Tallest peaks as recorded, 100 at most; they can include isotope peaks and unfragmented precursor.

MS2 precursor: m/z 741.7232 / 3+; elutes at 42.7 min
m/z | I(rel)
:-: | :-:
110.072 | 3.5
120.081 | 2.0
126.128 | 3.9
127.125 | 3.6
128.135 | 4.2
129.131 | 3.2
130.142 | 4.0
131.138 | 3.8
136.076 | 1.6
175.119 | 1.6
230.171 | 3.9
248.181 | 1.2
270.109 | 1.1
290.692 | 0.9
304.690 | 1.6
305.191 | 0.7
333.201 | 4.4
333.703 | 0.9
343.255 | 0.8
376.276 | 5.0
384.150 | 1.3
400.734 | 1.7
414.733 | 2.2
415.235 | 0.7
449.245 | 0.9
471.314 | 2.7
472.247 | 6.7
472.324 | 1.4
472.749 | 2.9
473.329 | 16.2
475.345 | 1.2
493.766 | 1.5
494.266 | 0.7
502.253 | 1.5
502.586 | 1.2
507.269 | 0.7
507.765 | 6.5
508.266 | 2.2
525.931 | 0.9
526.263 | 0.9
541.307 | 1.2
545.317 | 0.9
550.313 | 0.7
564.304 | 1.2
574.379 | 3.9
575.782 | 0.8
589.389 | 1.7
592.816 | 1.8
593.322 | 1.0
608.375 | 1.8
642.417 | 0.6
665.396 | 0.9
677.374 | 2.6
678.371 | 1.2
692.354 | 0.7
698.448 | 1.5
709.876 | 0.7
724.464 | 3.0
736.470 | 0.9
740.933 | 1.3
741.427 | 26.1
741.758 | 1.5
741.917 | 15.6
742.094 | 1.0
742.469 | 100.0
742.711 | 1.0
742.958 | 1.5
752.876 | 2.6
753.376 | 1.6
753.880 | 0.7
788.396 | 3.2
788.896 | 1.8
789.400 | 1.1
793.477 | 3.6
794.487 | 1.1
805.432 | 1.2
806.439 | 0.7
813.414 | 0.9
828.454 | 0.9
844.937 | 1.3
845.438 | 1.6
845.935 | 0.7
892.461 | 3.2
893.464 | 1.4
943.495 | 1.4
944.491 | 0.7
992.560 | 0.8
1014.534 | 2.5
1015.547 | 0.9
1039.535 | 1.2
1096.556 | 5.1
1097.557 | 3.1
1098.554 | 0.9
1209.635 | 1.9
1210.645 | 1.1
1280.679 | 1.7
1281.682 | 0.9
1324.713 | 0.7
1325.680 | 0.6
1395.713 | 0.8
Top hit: [+229.1629]-LQHGYN[+0.9840]AIGFSQGGQFLR
Assignment confidence: 0.99
Lower-ranked matches: none in contention
Mods: a TMT 6/10/11-plex tag on the N-terminus and deamidation on N6
Chemical formula: C98[13C]4H152N27[15N]O28
Theoretical neutral mass: 2222.1435 Da
Precursor error: +1.9 ppm
Share of listed intensity explained: 34%
Bonds covered: 13 of 17
From protein: Palmitoyl-protein thioesterase 1 (Ppt1, P45479)
Protein positions: 105-122
Taxon: Rattus norvegicus
Precursor neutral mass: 2222.148 Da
Fragment matches: 110.072 Imm-H, 120.081 Imm-F, 126.128 reporter, 127.125 reporter, 128.135 reporter, 129.131 reporter, 130.142 reporter, 131.138 reporter, 136.076 Imm-Y, 175.119 y1, 230.171 intact tag, 304.690 b3^2, 305.191 b3^2 isotope, 333.201 b4^2, 333.703 b4^2 isotope, 343.255 b1, 414.733 b5^2, 415.235 b5^2 isotope, 471.314 b2, 472.247 b6^2, 472.749 b6^2 isotope, 507.765 b7^2, 508.266 b7^2 isotope, 545.317 y4-18, 564.304 b8^2, 592.816 b9^2, 593.322 b9^2 isotope, 608.375 b3, 665.396 b4, 677.374 y6, 709.876 b11^2, 788.396 y7-17, 789.400 y7-17 isotope, 805.432 y7, 806.439 y7 isotope, 828.454 b5, 892.461 y8, 893.464 y8 isotope, 943.495 b6, 944.491 b6 isotope, 1014.534 b7, 1015.547 b7 isotope, 1039.535 y9, 1096.556 y10, 1097.557 y10 isotope, 1098.554 y10 2nd isotope, 1209.635 y11, 1210.645 y11 isotope, 1280.679 y12, 1281.682 y12 isotope, 1395.713 y13

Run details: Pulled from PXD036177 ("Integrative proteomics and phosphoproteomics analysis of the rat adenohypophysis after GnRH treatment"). Species of origin: Rattus norvegicus. Recorded for this sample: material: adenohypophysis; multiplexed conditions: negative control and GnRH (gonadorelin) treated. Protease: trypsin. Peptides were fragmented with HCD and the spectra were recorded on Q Exactive HF.